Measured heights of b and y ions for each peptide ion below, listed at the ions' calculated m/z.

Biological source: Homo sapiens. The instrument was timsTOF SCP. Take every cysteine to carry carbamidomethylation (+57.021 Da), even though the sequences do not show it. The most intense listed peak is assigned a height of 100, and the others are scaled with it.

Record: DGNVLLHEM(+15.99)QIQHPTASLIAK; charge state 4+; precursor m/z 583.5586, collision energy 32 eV
287.099[19] "b(3)"
331.234[45] "y(3)"
386.167[22] "b(4)"
400.747[19] "y(8) 2+"
444.318[15] "y(4)"
469.277[39] "y(9) 2+"
531.350[23] "y(5)"
589.848[55] "y(11) 2+"
602.387[9] "y(6)"
653.878[48] "y(12) 2+"
703.435[22] "y(7)"
727.395[30] "y(13) 2+"
791.917[100] "y(14) 2+"
800.488[60] "y(8)"
860.446[23] "y(15) 2+"
916.988[24] "y(16) 2+"
937.547[24] "y(9)"
1108.596[19] "y(20) 2+"
1531.732[20] "b(13)"

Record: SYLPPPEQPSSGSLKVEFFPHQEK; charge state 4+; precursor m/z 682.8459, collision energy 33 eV
364.187[8] "b(3)"
404.214[100] "y(3)"
461.239[70] "b(4)"
541.273[73] "y(4)"
638.326[84] "y(5)"
744.896[35] "y(12) 2+"
785.394[89] "y(6)"
860.439[96] "y(15) 2+"
908.965[85] "y(16) 2+"
912.446[62] "b(8)"
932.462[38] "y(7)"

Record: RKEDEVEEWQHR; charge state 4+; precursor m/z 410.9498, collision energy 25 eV
207.627[10] "b(3) 2+"
265.140[33] "b(4) 2+"
285.203[12] "b(2)"
312.178[49] "y(2)"
313.662[11] "y(4) 2+"
329.661[16] "b(5) 2+"
378.183[15] "y(5) 2+"
379.196[20] "b(6) 2+"
414.246[7] "b(3)"
440.236[100] "y(3)"
442.704[13] "y(6) 2+"
443.717[11] "b(7) 2+"
492.238[26] "y(7) 2+"
508.238[13] "b(8) 2+"
529.273[15] "b(4)"
556.760[13] "y(8) 2+"
601.278[4] "b(9) 2+"
614.273[12] "y(9) 2+"
626.316[43] "y(4)"
658.315[77] "b(5)"
665.307[5] "b(10) 2+"
742.842[12] "y(11) 2+"
755.358[22] "y(5)"
757.384[30] "b(6)"
884.401[16] "y(6)"
886.427[9] "b(7)"
983.469[11] "y(7)"
1015.469[8] "b(8)"
1227.539[5] "y(9)"